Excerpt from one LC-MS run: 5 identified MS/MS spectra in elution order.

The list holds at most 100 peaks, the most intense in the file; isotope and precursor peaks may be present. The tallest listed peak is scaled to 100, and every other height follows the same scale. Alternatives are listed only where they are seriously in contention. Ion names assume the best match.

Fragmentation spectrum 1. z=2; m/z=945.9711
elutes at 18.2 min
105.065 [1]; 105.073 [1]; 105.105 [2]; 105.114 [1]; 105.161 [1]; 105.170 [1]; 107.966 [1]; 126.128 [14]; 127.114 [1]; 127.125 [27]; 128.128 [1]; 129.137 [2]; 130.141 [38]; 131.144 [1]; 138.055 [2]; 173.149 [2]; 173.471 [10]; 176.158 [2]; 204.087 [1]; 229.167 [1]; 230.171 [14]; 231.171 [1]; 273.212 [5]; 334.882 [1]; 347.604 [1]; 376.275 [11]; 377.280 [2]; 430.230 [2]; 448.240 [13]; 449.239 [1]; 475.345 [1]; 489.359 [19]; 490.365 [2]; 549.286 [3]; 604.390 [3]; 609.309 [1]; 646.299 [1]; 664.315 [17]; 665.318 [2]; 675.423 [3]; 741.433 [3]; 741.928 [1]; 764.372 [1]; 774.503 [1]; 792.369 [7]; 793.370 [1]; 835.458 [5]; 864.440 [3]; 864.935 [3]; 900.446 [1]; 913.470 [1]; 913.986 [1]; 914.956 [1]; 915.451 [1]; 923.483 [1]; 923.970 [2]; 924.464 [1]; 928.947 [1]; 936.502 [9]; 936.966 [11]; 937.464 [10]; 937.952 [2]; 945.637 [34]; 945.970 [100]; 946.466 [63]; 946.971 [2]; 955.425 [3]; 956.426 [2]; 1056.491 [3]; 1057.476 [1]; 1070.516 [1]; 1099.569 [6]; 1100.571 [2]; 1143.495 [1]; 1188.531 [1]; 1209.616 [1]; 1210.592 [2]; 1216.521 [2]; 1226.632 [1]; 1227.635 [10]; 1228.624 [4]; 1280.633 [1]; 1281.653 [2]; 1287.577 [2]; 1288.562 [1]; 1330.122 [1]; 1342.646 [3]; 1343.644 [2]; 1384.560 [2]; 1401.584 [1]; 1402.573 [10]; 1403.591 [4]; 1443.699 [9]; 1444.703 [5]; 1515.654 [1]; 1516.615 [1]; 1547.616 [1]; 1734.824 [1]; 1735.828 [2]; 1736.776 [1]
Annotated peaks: 376.275 -> y1, 489.359 -> y2, 604.390 -> y3, 675.423 -> y4, 835.458 -> y5, 936.502 -> y6, 1099.569 -> y7, 1227.635 -> y8, 1342.646 -> y9, 1443.699 -> y10, 448.240 -> b1, 549.286 -> b2, 664.315 -> b3, 792.369 -> b4, 955.425 -> b5, 1056.491 -> b6, 1216.521 -> b7, 1287.577 -> b8, 1402.573 -> b9, 1515.654 -> b10, 1209.616 -> y8-H2O, 1210.592 -> y8-NH3, 646.299 -> b3-H2O, 1384.560 -> b9-H2O, 936.966 -> precursor-H2O(2+), 945.970 -> precursor(2+), 230.171 -> intact tag, 126.128 -> reporter ion, 127.125 -> reporter ion, 128.128 -> reporter ion, 129.137 -> reporter ion, 130.141 -> reporter ion, 131.144 -> reporter ion, 377.280 -> y1 M+1, 449.239 -> b1 M+1, 490.365 -> y2 M+1, 665.318 -> b3 M+1, 793.370 -> b4 M+1, 937.464 -> precursor-H2O(2+) M+1, 946.466 -> precursor(2+) M+1, 946.971 -> precursor(2+) M+2, 956.426 -> b5 M+1, 1100.571 -> y7 M+1, 1343.644 -> y9 M+1, 1444.703 -> y10 M+1
Suggested sequence: [+229.1629]-W[+31.9898]TDQYTC[+57.0215]ADLK[+229.1629] - 0.90
Residues whose order the peaks leave open: none

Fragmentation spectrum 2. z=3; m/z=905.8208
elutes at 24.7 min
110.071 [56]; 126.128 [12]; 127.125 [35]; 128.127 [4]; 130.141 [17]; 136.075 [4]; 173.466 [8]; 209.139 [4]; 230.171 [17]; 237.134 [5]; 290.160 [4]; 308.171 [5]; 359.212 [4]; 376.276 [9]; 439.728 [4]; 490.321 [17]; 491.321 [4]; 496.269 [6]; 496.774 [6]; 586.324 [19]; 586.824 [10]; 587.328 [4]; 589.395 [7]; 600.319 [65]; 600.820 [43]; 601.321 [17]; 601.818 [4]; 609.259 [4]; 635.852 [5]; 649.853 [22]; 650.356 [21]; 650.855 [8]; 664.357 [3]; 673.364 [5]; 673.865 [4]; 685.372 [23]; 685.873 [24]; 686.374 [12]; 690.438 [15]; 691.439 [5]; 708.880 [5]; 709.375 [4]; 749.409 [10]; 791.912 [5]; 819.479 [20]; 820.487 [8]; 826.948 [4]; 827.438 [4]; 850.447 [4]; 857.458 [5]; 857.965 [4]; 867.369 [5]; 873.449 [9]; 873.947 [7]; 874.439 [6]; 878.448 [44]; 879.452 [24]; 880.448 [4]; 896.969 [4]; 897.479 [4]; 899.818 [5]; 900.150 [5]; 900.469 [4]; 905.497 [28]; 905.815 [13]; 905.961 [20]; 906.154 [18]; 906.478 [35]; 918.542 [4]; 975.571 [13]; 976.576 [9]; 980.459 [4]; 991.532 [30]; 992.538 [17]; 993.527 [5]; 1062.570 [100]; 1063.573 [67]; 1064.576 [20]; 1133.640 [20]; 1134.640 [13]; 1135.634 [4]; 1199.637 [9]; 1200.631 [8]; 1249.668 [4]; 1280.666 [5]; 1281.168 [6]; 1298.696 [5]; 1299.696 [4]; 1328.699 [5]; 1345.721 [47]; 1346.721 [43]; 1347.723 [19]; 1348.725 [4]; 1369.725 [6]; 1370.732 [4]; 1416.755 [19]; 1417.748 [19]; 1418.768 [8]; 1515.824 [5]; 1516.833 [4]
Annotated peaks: 376.276 -> y1, 490.321 -> y2, 589.395 -> y3, 690.438 -> y4, 819.479 -> y5, 918.542 -> y6, 975.571 -> y7, 1133.640 -> y9, 1345.721 -> y11, 673.364 -> y11(2+), 1416.755 -> y12, 708.880 -> y12(2+), 1515.824 -> y13, 826.948 -> y14(2+), 359.212 -> b1, 749.409 -> b5, 878.448 -> b6, 991.532 -> b7, 1062.570 -> b8, 1199.637 -> b9, 600.319 -> b9(2+), 1298.696 -> b10, 649.853 -> b10(2+), 1369.725 -> b11, 685.372 -> b11(2+), 1328.699 -> y11-NH3, 664.357 -> y11-H2O(2+), 850.447 -> a6, 899.818 -> precursor-NH3(3+), 209.139 -> internal HV-CO, 237.134 -> internal HV, 308.171 -> internal AHV, 110.071 -> immonium H, 136.075 -> immonium Y, 230.171 -> intact tag, 126.128 -> reporter ion, 127.125 -> reporter ion, 128.127 -> reporter ion, 130.141 -> reporter ion, 491.321 -> y2 M+1, 600.820 -> b9(2+) M+1, 601.321 -> b9(2+) M+2, 601.818 -> b9(2+) M+3, 650.356 -> b10(2+) M+1, 650.855 -> b10(2+) M+2, 673.865 -> y11(2+) M+1, 685.873 -> b11(2+) M+1, 686.374 -> b11(2+) M+2, 691.439 -> y4 M+1, 709.375 -> y12(2+) M+1, 820.487 -> y5 M+1, 879.452 -> b6 M+1, 880.448 -> b6 M+2, 900.150 -> precursor-NH3(3+) M+1, 976.576 -> y7 M+1, 992.538 -> b7 M+1, 1063.573 -> b8 M+1, 1064.576 -> b8 M+2, 1134.640 -> y9 M+1, 1135.634 -> y9 M+2, 1200.631 -> b9 M+1, 1299.696 -> b10 M+1, 1346.721 -> y11 M+1, 1347.723 -> y11 M+2, 1348.725 -> y11 M+3, 1370.732 -> b11 M+1, 1417.748 -> y12 M+1, 1516.833 -> y13 M+1
Suggested sequence: [+229.1629]-ELGGYELAHVAPDGTGVETVNK[+229.1629] via the M+1 peak - 0.99
Residues whose order the peaks leave open: L2-Y5, P12-D13, G14-T15

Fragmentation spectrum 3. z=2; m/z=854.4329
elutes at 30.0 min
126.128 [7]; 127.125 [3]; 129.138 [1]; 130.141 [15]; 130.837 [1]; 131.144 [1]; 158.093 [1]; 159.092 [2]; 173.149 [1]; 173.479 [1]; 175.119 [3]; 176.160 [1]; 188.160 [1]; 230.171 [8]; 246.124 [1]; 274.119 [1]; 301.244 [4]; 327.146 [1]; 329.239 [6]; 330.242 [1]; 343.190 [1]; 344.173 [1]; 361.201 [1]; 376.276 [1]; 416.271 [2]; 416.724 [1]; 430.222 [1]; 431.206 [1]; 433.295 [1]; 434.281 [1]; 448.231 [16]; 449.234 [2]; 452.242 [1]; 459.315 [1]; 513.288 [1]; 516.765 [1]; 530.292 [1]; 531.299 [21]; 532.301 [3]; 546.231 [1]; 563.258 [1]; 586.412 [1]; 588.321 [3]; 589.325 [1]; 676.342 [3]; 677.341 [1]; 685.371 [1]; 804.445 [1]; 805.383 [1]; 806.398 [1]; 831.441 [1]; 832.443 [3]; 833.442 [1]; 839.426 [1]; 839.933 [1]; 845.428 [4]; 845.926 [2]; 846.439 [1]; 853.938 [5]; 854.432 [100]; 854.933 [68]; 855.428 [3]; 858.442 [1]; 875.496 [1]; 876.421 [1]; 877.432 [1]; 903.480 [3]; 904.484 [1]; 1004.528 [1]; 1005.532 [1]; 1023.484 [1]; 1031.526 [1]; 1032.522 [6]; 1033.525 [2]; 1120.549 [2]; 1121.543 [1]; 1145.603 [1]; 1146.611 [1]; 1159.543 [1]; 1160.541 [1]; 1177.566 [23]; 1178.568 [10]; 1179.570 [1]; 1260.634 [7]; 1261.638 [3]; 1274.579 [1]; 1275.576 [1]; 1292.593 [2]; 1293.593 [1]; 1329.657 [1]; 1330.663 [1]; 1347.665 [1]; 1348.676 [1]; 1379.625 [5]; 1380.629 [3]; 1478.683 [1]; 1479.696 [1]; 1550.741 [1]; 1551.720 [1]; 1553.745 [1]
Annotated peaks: 175.119 -> y1, 361.201 -> y2, 448.231 -> y3, 563.258 -> y4, 676.342 -> y5, 805.383 -> y6, 876.421 -> y7, 1023.484 -> y8, 1120.549 -> y9, 1177.566 -> y10, 1292.593 -> y11, 1379.625 -> y12, 329.239 -> b1, 416.271 -> b2, 531.299 -> b3, 588.321 -> b4, 685.371 -> b5, 832.443 -> b6, 903.480 -> b7, 1032.522 -> b8, 1145.603 -> b9, 1260.634 -> b10, 1347.665 -> b11, 158.093 -> y1-NH3, 343.190 -> y2-H2O, 344.173 -> y2-NH3, 430.222 -> y3-H2O, 431.206 -> y3-NH3, 546.231 -> y4-NH3, 1160.541 -> y10-NH3, 1274.579 -> y11-H2O, 1275.576 -> y11-NH3, 513.288 -> b3-H2O, 1329.657 -> b11-H2O, 301.244 -> a1, 804.445 -> a6, 1004.528 -> a8, 845.428 -> precursor-H2O(2+), 854.432 -> precursor(2+), 246.124 -> internal SW-CO, 274.119 -> internal SW, 159.092 -> immonium W, 230.171 -> intact tag, 126.128 -> reporter ion, 127.125 -> reporter ion, 129.138 -> reporter ion, 130.141 -> reporter ion, 131.144 -> reporter ion, 330.242 -> b1 M+1, 449.234 -> y3 M+1, 532.301 -> b3 M+1, 589.325 -> b4 M+1, 677.341 -> y5 M+1, 833.442 -> b6 M+1, 845.926 -> precursor-H2O(2+) M+1, 854.933 -> precursor(2+) M+1, 855.428 -> precursor(2+) M+2, 877.432 -> y7 M+1, 904.484 -> b7 M+1, 1005.532 -> a8 M+1, 1033.525 -> b8 M+1, 1121.543 -> y9 M+1, 1146.611 -> b9 M+1, 1178.568 -> y10 M+1, 1179.570 -> y10 M+2, 1261.638 -> b10 M+1, 1293.593 -> y11 M+1, 1330.663 -> b11-H2O M+1, 1348.676 -> b11 M+1, 1380.629 -> y12 M+1
Suggested sequence: [+229.1629]-VSN[+0.9840]GPFAEIDSWR - 0.99
Residues whose order the peaks leave open: none

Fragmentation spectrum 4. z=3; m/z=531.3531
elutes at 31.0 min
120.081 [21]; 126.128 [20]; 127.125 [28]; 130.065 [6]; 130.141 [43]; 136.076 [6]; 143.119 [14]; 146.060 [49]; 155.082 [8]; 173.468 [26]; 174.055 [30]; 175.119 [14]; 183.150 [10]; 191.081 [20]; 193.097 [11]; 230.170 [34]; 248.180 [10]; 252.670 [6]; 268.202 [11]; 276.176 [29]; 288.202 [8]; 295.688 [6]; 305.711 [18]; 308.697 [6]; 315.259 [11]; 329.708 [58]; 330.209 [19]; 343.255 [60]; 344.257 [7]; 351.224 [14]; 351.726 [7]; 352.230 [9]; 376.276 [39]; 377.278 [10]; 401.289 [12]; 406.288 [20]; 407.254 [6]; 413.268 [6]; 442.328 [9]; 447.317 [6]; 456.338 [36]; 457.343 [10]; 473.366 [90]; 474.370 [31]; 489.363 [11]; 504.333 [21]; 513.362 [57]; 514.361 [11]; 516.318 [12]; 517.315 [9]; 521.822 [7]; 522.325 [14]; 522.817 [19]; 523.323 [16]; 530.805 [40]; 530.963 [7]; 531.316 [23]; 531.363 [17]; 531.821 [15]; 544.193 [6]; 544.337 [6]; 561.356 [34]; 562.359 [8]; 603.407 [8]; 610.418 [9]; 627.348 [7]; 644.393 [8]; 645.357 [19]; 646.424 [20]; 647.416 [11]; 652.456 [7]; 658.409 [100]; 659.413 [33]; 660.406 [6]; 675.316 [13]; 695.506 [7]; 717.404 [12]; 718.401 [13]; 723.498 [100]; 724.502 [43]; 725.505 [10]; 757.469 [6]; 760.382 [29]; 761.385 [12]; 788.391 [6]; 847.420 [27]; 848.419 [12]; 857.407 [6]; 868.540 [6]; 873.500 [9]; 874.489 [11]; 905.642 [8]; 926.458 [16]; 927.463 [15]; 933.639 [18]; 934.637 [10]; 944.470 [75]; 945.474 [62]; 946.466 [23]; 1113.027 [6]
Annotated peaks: 376.276 -> y1, 504.333 -> y2, 252.670 -> y2(2+), 561.356 -> y3, 658.409 -> y4, 329.708 -> y4(2+), 868.540 -> y6, 343.255 -> b1, 442.328 -> b2, 513.362 -> b3, 610.418 -> b4, 723.498 -> b5, 933.639 -> b7, 544.337 -> y3-NH3, 315.259 -> a1, 695.506 -> a5, 905.642 -> a7, 230.170 -> intact tag, 126.128 -> reporter ion, 127.125 -> reporter ion, 130.141 -> reporter ion, 330.209 -> y4(2+) M+1, 344.257 -> b1 M+1, 377.278 -> y1 M+1, 514.361 -> b3 M+1, 562.359 -> y3 M+1, 659.413 -> y4 M+1, 724.502 -> b5 M+1, 725.505 -> b5 M+2, 934.637 -> b7 M+1
Suggested sequence: [+229.1629]-IVAPLPLPGQK[+229.1629] via the M+1 peak - 0.99
Residues whose order the peaks leave open: P6-L7

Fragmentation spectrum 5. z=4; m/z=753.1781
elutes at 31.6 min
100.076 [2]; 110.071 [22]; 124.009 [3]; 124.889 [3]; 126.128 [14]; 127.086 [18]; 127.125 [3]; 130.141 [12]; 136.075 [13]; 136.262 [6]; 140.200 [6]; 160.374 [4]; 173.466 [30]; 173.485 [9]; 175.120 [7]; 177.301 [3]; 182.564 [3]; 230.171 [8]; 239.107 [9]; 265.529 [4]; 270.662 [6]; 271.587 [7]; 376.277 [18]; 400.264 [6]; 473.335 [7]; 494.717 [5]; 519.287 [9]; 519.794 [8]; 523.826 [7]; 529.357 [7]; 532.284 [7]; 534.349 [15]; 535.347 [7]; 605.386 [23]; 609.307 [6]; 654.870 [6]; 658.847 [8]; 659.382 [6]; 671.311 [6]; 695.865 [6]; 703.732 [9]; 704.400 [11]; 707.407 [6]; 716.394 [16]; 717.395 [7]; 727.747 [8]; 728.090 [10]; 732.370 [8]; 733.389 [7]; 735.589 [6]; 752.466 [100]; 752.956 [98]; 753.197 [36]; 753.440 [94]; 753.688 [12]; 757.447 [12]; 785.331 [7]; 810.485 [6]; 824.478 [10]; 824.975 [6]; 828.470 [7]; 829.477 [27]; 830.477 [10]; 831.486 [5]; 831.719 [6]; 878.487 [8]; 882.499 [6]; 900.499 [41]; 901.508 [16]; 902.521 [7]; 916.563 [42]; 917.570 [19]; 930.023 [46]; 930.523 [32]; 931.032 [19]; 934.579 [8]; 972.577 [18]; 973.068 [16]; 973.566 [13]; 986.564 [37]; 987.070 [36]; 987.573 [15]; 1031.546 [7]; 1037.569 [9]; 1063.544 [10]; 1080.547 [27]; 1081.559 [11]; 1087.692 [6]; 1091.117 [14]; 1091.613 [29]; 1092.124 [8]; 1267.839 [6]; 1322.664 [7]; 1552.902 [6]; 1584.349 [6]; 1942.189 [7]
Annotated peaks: 175.120 -> y1, 659.382 -> y5, 716.394 -> y6, 829.477 -> y7, 900.499 -> y8, 1037.569 -> y9, 519.287 -> y9(2+), 1091.117 -> y20(2+), 727.747 -> y20(3+), 529.357 -> b3, 757.447 -> b5, 828.470 -> b6, 654.870 -> b11(2+), 824.478 -> b14(2+), 930.023 -> b16(2+), 986.564 -> b17(2+), 703.732 -> b18(3+), 882.499 -> y8-H2O, 810.485 -> b6-H2O, 110.071 -> immonium H, 230.171 -> intact tag, 126.128 -> reporter ion, 127.125 -> reporter ion, 130.141 -> reporter ion, 519.794 -> y9(2+) M+1, 717.395 -> y6 M+1, 824.975 -> b14(2+) M+1, 830.477 -> y7 M+1, 831.486 -> y7 M+2, 901.508 -> y8 M+1, 930.523 -> b16(2+) M+1, 931.032 -> b16(2+) M+2, 987.070 -> b17(2+) M+1, 987.573 -> b17(2+) M+2, 1091.613 -> y20(2+) M+1
Suggested sequence: [+229.1629]-LSVNNAPVAGRPELPNIHALGLELER via the M+1 peak - 0.90
Residues whose order the peaks leave open: L1-V3, P7-R11, P12-L14, P15-N16, L22-E25

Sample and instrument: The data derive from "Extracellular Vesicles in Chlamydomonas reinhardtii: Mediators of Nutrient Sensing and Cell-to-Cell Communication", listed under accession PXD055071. Sampled organism(s): Chlamydomonas reinhardtii. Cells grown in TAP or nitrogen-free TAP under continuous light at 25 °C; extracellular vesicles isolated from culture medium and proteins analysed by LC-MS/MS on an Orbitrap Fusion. Recorded for this sample: material: extracellular vesicles from culture medium. Protease used: trypsin. Spectra from Orbitrap Fusion, fragmentation method HCD.